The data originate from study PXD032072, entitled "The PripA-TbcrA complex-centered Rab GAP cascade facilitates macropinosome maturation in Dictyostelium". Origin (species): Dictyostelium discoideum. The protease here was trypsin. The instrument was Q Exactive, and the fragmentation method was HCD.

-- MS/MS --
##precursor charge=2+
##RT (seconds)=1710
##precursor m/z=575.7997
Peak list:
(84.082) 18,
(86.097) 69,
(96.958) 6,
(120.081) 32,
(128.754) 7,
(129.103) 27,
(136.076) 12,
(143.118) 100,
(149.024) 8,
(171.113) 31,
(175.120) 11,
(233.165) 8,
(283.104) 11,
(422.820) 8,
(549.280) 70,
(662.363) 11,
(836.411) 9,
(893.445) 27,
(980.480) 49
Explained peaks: Imm-L/I 86.10; Imm-Y 136.08; a2 143.12; b2 171.11; y1 175.12; y4 549.28; y5 662.36; y8 893.45; y9 980.48
Likeliest peptide: GISGSSLPYNR
Chance of being right: 99%
Modifications: none; Precursor mass error: +6.1 ppm; Matched intensity: 74%; Organism: Dictyostelium discoideum; Observed mass: 1149.585 Da; Order not shown by the fragments: G1-I2, G4-S6, P8-N10